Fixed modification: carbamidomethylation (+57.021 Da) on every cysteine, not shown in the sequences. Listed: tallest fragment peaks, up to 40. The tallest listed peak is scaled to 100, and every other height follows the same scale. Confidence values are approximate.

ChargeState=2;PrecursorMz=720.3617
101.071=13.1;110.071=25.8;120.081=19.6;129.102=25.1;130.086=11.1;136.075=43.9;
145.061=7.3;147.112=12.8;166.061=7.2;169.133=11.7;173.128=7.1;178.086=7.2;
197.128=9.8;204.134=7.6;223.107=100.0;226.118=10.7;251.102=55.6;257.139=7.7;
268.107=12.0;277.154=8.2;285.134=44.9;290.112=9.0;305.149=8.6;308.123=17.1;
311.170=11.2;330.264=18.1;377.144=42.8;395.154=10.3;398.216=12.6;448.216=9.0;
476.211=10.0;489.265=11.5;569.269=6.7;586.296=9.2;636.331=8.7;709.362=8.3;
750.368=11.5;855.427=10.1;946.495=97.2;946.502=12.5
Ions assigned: 147.112: y1 +K, 489.265: y5, 636.331: y6 +F, 750.368: y7 +N, 946.502: y9 +PV, 251.102: b2 +SY, 308.123: b3 +G, 395.154: b4 +S, 129.102: y1-18, 130.086: y1-17, 290.112: b3-18, 377.144: b4-18, 476.211: b5-18, 223.107: a2, 145.061: internal-GS, 169.133: internal-VP-28, 197.128: internal-VP, 311.170: internal-PVN, 586.296: internal-PVNFGA, 120.081: F immonium, 136.075: Y immonium
Proposed peptide: SYGSVPVNFGAVDK (0.99)
Mass error: -0.3 ppm
Intensity explained: 58%
Cleavages seen: 8 of 13
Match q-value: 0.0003
Stretches of unproven order: S1-Y2, P6-V7, G10-D13

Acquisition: Digest: trypsin. Instrument: Q Exactive. Note that fragments of known charge are reported as if singly charged.